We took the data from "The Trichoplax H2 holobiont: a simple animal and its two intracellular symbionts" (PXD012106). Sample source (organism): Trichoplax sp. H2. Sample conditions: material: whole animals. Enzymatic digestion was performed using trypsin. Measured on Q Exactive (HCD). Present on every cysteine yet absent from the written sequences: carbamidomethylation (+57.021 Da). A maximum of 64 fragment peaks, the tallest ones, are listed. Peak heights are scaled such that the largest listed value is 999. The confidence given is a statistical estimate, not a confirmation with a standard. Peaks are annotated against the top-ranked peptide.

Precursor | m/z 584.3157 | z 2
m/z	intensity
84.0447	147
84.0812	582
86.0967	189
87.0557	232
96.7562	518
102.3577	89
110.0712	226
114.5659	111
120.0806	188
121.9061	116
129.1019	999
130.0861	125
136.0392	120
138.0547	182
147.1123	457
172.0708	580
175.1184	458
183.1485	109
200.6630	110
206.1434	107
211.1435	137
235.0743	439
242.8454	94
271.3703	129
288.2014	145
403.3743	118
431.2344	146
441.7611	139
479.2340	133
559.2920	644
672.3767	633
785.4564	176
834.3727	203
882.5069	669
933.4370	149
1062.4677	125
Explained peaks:
175.1184  y1 +R
431.2344  y3 +QQ
559.2920  y4 +Q
672.3767  y5 +I
785.4564  y6 +L
882.5069  y7 +P
441.7611  y7++
172.0708  b2 +GN
84.0447  imm. Q-NH3
86.0967  imm. L/I
87.0557  imm. N
Peptide: GNNPLIQQQR
Estimated confidence: 0.99
Mods: none
Theoretical neutral mass: 1166.6156 Da
Mass error: +1.1 ppm
Matched intensity: 41%
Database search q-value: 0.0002